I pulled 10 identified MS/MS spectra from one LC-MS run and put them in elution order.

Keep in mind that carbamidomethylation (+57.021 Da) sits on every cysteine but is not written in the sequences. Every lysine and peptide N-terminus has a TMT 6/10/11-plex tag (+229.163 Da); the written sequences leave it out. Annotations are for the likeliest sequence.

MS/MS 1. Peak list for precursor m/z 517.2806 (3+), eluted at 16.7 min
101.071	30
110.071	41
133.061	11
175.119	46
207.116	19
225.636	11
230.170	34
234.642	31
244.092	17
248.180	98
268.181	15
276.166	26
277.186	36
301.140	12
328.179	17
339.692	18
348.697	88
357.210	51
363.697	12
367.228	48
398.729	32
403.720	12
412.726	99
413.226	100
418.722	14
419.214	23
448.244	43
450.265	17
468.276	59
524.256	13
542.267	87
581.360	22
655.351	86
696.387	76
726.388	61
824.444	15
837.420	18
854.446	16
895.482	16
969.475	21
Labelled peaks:
101.071: immonium Q
110.071: immonium H
175.119: y1
207.116: y3++
225.636: b2-H2O++
230.170: cleaved tag
234.642: b2++
244.092: DQ internal
276.166: y2
328.179: y5++
339.692: b4-H2O++
348.697: b4++
363.697: y6++
367.228: b1
403.720: b5-H2O++
412.726: b5++
413.226: y3
418.722: y7-H2O++
419.214: y7-NH3++
448.244: b6++
450.265: b2-H2O
468.276: b2
524.256: y4-H2O
542.267: y4
581.360: b3
655.351: y5
696.387: b4
726.388: y6
824.444: b5
837.420: y7-NH3
854.446: y7
895.482: b6
969.475: y8
Peptide call: HTLDQALEHTR, high, 99%
Explained intensity: 83% | Precursor neutral mass: 1548.820 Da

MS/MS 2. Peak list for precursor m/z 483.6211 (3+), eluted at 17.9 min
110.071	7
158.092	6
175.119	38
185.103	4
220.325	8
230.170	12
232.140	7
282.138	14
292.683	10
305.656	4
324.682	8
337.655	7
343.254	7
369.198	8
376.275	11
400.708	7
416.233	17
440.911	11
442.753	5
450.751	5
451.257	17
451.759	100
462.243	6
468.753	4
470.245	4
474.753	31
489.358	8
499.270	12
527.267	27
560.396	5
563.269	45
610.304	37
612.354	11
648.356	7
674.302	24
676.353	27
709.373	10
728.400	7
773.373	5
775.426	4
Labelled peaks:
230.170: cleaved tag
376.275: y1
489.358: y2
499.270: b3-NH3
560.396: y3
Peptide call: SAQSGTGAALK, fairly high, 90%
Explained intensity: 8% | Precursor neutral mass: 1447.841 Da
Further peaks fit a co-eluting peptide: ADM(ox)IVM(ox)GTHGR (3+, m/z 483.58): y1 175.119, y2 232.140, y3 369.198, b2 416.233, y4 470.245, y5 527.267, b3 563.269, y6 674.302, b4 676.353, y7 773.373, b5 775.426

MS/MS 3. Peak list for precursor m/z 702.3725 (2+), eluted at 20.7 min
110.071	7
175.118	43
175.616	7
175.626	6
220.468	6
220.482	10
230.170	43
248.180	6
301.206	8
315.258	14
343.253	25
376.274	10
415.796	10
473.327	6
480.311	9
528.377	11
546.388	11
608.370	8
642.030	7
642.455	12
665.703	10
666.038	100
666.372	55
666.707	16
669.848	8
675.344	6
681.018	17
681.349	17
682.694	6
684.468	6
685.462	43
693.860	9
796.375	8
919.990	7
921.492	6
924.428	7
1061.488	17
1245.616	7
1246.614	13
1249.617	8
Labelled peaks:
110.071: immonium H
175.118: y1
230.170: cleaved tag
315.258: a1
343.253: b1
480.311: b2
608.370: b3
693.860: p-NH3++
796.375: y6
924.428: y7
1061.488: y8
Peptide call: LHQYGWNTR, high, 99%
Explained intensity: 30% | Precursor neutral mass: 1402.730 Da

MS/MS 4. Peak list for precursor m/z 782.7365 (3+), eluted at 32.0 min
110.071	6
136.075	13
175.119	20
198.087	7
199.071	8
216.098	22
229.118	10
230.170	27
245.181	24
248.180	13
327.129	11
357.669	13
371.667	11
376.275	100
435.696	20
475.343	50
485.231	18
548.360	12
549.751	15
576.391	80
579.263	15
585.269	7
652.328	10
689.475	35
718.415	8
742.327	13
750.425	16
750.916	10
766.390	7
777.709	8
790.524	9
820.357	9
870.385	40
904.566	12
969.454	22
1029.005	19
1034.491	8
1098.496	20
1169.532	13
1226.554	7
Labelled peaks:
136.075: immonium Y
198.087: NT-H2O internal
216.098: NT internal
229.118: VE internal
230.170: cleaved tag
376.275: y1
475.343: y2
576.391: y3
579.263: b3
689.475: y4
742.327: b4
790.524: y5
870.385: b5
904.566: y6
969.454: b6
1034.491: b7-CH4SO
1098.496: b7
1169.532: b8
1226.554: b9
Peptide call: SM(ox)DYQVEAGSENTLTVK, high, 99%
Explained intensity: 66% | Precursor neutral mass: 2345.188 Da

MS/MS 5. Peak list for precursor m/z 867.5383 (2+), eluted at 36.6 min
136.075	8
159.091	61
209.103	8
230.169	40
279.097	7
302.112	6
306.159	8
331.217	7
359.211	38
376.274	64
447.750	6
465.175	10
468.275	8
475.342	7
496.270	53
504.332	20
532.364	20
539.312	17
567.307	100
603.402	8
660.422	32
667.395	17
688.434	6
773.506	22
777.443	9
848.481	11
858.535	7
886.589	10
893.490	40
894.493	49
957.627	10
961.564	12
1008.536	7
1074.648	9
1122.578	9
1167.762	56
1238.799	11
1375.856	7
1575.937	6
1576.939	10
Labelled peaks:
209.103: HA internal
230.169: cleaved tag
331.217: a1
359.211: b1
376.274: y1
468.275: a2
475.342: y2
496.270: b2
532.364: y3
539.312: a3
567.307: b3
603.402: y4
660.422: y5
688.434: y12++
773.506: y6
777.443: b5
848.481: b6
858.535: p-H2O++
886.589: y7
957.627: y8
961.564: b7
1074.648: b8
1167.762: y10
1238.799: y11
1375.856: y12
Peptide call: EHAPIAIIGAGVK, high, 99%
Explained intensity: 69% | Precursor neutral mass: 1733.062 Da

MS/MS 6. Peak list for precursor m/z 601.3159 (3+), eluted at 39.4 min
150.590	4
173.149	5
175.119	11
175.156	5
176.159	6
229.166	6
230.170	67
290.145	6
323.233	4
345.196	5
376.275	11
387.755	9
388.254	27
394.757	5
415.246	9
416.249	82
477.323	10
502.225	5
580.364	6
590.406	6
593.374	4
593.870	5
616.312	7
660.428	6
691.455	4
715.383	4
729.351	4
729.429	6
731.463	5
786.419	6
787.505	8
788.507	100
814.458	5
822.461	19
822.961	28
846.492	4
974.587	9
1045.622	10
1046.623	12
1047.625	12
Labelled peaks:
175.119: y1
230.170: cleaved tag
290.145: y2
502.225: y4
729.351: y6
Peptide call: LENGMSVLVQPDDR, fairly high, 90%
Explained intensity: 17% | Precursor neutral mass: 1800.926 Da

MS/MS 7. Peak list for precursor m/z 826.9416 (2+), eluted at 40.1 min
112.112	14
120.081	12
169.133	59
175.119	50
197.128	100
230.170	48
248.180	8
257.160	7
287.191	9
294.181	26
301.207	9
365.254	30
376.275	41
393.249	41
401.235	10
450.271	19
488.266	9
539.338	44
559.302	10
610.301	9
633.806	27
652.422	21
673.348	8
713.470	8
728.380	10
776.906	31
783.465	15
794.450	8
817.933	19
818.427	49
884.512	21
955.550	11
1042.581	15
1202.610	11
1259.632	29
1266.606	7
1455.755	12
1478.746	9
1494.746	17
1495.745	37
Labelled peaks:
120.081: immonium F
175.119: y1
230.170: cleaved tag
257.160: y2-NH3
287.191: b1
401.235: b2
488.266: b3
559.302: b4
673.348: b5
817.933: p-H2O++
818.427: p-NH3++
1266.606: b11
1478.746: b13
Peptide call: GNSANGFGFNALVR, high, 99%
Explained intensity: 27% | Precursor neutral mass: 1651.869 Da

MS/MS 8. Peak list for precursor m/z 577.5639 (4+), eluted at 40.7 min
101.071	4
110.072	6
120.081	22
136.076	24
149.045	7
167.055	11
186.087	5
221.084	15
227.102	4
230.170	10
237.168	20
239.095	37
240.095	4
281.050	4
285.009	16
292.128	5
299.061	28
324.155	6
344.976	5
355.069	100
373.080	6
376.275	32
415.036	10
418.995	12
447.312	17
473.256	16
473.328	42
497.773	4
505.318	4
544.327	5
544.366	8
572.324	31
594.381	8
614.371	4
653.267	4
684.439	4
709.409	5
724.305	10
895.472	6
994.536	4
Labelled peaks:
101.071: immonium Q
120.081: immonium F
136.076: immonium Y
230.170: cleaved tag
237.168: y2++
324.155: PPE internal
376.275: y1
473.256: b2
473.328: y2
544.327: a3
544.366: y3
572.324: b3
895.472: b6
994.536: b7
Peptide call: DQVPPEVFTTEYQAPK, fairly high, 90%
Explained intensity: 41% | Precursor neutral mass: 2306.226 Da

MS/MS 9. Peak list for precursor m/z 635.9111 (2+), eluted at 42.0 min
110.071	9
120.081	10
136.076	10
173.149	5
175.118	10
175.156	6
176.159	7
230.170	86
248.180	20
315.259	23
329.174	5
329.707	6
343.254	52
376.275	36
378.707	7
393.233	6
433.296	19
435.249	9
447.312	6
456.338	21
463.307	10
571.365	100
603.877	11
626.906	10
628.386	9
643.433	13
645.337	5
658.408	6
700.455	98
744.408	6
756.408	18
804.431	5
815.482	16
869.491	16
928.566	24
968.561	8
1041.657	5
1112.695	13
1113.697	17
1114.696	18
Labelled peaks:
230.170: cleaved tag
315.259: a1
343.254: b1
376.275: y1
433.296: y2
456.338: b2
571.365: b3
626.906: p-H2O++
628.386: b4
643.433: y4
700.455: y5
815.482: y6
928.566: y7
Peptide call: ILDGPLGK, high, 99%
Explained intensity: 67% | Precursor neutral mass: 1269.808 Da

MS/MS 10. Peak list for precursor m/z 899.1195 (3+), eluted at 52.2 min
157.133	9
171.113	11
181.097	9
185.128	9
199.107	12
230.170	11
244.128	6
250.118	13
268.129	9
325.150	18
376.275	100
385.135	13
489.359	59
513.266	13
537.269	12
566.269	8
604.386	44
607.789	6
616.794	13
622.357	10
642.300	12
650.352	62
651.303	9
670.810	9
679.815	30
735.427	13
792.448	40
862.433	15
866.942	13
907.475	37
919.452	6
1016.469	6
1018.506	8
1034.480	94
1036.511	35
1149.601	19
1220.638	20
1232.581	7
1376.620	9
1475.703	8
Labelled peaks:
157.133: AL-CO internal
171.113: VA internal
181.097: PT-H2O internal
185.128: AL internal
199.107: PT internal
230.170: cleaved tag
244.128: SGV internal
376.275: y1
385.135: PDGD internal
489.359: y2
513.266: PTSGVA internal
537.269: b2
604.386: y3
622.357: a3
650.352: b3
735.427: y4
792.448: y5
862.433: b5
907.475: y6
919.452: b6
1016.469: b7-H2O
1018.506: y7-H2O
1034.480: b7
1036.511: y7
1149.601: y8
1220.638: y9
1232.581: b9
1475.703: b12
Peptide call: FCIPDGDPTSGVALEDGMDIK, high, 99%
Explained intensity: 82% | Precursor neutral mass: 2694.337 Da

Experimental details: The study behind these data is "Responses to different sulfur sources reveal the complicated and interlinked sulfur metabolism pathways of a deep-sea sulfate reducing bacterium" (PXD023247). Organism(s): Oceanidesulfovibrio marinus. Cells lysed by sonication in 8 M urea; reduced, alkylated, trypsin digested; TMT labelled, pooled; high-pH reverse-phase fractionation; nanoLC-MS/MS on Q Exactive Plus, NSI positive mode, data-dependent acquisition. Experimental condition: run type: fraction series; strain: CS1; material: cells. Peptides were generated by digestion with trypsin. The mass spectrometer used was Q Exactive Plus, with HCD as the fragmentation method.